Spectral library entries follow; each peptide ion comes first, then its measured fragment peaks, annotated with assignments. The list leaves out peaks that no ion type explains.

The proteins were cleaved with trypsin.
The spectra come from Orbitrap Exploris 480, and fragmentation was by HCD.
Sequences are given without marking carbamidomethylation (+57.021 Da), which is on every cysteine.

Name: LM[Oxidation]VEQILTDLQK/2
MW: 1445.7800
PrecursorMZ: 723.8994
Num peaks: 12
129.102 999 y1-18
130.086 142 y1-17
147.112 305 y1
197.127 220 b2-64
258.145 112 y2-17
261.126 511 b2
357.174 111 int VEQ
604.322 174 y5
717.415 237 y6
958.542 120 y8
1087.590 161 y9
1186.655 330 y10
Confidence: firm

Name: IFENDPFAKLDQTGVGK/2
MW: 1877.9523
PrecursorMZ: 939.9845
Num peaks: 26
120.080 564 Imm-F
129.102 670 y1-18
130.085 178 y1-17
147.112 314 y1
186.122 210 y2-18
204.133 814 y2
233.163 900 a2
261.158 612 b2
277.115 194 int FE
303.201 149 y3
341.105 160 int END-18
359.118 232 int END
360.222 281 y4
390.199 160 b3
461.274 187 y5
506.185 253 int FEND
589.328 233 y6
619.269 248 b5
630.849 500 y12^2+
704.351 240 y7
817.436 357 y8
883.445 278 y16^2+
945.531 317 y9
1016.569 277 y10
1260.686 999 y12
1290.641 148 b11
Confidence: firm